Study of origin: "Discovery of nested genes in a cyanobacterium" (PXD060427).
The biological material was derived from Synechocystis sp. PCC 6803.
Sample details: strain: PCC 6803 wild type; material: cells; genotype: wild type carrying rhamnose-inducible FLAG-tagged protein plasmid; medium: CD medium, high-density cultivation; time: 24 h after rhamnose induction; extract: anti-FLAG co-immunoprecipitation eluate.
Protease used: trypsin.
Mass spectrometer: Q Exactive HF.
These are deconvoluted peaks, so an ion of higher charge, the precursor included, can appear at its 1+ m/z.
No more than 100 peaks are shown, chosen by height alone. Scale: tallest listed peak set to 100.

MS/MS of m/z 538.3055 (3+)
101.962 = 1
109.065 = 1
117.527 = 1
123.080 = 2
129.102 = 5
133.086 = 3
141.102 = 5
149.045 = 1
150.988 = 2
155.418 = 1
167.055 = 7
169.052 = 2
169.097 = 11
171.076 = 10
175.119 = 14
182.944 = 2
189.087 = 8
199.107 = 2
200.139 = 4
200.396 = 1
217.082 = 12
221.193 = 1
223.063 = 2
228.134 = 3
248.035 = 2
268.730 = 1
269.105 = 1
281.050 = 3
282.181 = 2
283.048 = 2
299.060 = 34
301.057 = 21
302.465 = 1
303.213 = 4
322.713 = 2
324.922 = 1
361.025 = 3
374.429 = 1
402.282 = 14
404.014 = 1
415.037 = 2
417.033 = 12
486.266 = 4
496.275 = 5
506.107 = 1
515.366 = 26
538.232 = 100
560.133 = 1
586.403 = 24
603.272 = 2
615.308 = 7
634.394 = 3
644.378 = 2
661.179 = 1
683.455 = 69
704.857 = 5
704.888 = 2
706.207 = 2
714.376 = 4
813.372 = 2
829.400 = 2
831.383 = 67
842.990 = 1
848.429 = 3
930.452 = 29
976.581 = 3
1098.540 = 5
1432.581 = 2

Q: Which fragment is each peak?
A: 141.102 = PA-CO internal | 169.097 = PA internal | 175.119 = y1 | 189.087 = a2 | 217.082 = b2 | 282.181 = PAI internal | 303.213 = y2 | 402.282 = y3 | 486.266 = TRLD internal | 515.366 = y4 | 586.403 = y5 | 603.272 = b5 | 634.394 = y11++ | 683.455 = y6 | 813.372 = b7-H2O | 831.383 = b7 | 930.452 = b8 | 1098.540 = b10

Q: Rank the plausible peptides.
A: {"TDETRLDVPAIVKR": "99%"}

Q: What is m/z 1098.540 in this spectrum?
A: Identity of m/z 1098.540: b10 - the first 10 residues (TDETRLDVPA), charge 1+.

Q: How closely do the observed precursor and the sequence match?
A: A theoretical m/z of 538.3054 puts the error at +0.2 ppm.

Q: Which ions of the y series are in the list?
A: y1, y2, y3, y4, y5, y6 and y11.